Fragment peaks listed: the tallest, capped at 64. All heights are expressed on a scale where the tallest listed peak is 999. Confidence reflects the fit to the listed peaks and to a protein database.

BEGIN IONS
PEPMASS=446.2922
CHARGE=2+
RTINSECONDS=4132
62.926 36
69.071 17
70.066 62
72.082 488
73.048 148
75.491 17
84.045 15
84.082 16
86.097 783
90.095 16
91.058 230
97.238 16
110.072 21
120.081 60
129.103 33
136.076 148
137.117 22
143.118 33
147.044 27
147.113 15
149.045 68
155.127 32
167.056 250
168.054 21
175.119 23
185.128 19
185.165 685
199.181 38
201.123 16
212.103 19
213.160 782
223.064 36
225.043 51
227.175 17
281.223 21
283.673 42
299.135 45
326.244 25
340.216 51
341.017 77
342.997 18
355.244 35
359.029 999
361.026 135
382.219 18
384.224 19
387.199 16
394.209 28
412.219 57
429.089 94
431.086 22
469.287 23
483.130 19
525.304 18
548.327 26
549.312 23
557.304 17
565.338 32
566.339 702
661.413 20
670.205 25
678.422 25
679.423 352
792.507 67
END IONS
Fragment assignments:
| m/z | ion |
|---|---|
| 155.127 | y1 |
| 355.244 | y3 |
| 469.287 | y4 |
| 566.339 | y5 |
| 283.673 | y5 2+ |
| 679.423 | y6 |
| 340.216 | y6 2+ |
| 792.507 | y7 |
| 213.160 | b2 |
| 326.244 | b3 |
| 137.117 | y1-H2O |
| 548.327 | y5-H2O |
| 549.312 | y5-NH3 |
| 661.413 | y6-H2O |
| 185.165 | a2 |
| 199.181 | int(LI-CO) |
| 201.123 | int(SL) |
| 212.103 | int(PN) |
| 227.175 | int(LI) |
| 299.135 | int(PNS) |
| 412.219 | int(IPNS) |
| 70.066 | Imm-P |
| 72.082 | Imm-V |
| 86.097 | Imm-L/I |
Call: VLIPNSLK(+8)
Confidence in the match: 0.99
Molecular formula: C35[13C]6H74N8[15N]2O11; Mass error: +2.0 ppm; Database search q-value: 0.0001; Taxon: Drosophila melanogaster; Order not fixed by the main ion series: S6-L7

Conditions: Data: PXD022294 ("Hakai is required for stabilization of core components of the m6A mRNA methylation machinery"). The sample derives from Drosophila melanogaster. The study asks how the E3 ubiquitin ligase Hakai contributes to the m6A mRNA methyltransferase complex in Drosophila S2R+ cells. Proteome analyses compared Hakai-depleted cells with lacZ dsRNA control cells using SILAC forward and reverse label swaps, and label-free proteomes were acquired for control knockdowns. The sample: strain: S2R+; material: cells; silac mix: Hakai knockdown (heavy) vs lacZ control knockdown (light), forward. Digestion: trypsin. Instrument = Q Exactive Plus; fragmentation = HCD.